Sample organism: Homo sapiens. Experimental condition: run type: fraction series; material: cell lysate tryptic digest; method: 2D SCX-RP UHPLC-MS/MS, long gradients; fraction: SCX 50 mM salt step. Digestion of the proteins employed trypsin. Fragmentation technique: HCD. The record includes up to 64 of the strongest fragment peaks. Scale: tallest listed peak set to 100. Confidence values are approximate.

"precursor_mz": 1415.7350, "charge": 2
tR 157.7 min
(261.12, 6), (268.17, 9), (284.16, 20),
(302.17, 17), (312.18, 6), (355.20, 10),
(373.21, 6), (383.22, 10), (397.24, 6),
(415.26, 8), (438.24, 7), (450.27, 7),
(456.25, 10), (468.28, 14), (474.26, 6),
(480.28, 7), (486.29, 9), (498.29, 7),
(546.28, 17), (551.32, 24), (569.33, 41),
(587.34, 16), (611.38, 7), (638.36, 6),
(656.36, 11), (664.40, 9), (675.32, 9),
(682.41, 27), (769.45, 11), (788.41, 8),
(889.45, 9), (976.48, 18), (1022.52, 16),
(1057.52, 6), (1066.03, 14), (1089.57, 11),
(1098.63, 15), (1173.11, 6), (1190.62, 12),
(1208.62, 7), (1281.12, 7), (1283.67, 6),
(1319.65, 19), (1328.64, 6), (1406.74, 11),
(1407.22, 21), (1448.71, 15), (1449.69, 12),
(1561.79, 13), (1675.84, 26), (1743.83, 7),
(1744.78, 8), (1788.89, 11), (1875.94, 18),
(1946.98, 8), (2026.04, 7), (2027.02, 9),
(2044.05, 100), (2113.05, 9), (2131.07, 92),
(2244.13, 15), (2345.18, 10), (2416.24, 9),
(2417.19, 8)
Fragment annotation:
y2 +HR	312.18
y3 +A	383.22
y4 +Y	546.28
y5 +E	675.32
y6 +L	788.41
y7 +T	889.45
y8 +S	976.48
y9 +L	1089.57
y10 +T	1190.62
y11 +E	1319.65
y12 +E	1448.71
y13 +L	1561.79
y14 +N	1675.84
y15 +L	1788.89
y16 +S	1875.94
y17 +A	1946.98
y18 +P	2044.05
y18^2+	1022.52
y19 +S	2131.07
y19^2+	1066.03
y20 +I	2244.13
y21 +T	2345.18
y21^2+	1173.11
y22 +A	2416.24
y22^2+	1208.62
b3 +TSI	302.17
b4 +I	415.26
b5 +A	486.29
b6 +T	587.34
y18-NH3	2027.02
y19-H2O	2113.05
y19-NH3^2+	1057.52
b3-H2O	284.16
b4-H2O	397.24
b5-H2O	468.28
b6-H2O	569.33
b7-H2O	682.41
b8-H2O	769.45
b20-NH3	2026.04
precursor-H2O^2+	1406.74
precursor-NH3^2+	1407.22
internal ATIS	373.21
Call: TSIIATISPASLNLEETLSTLEYAHR 90%
Modifications: none
Precursor error: -7.3 ppm
Intensity explained: 79%
From protein: Kinesin-like protein KIF11 (KIF11, P52732)
Species: Homo sapiens
Observed mass: 2829.455 Da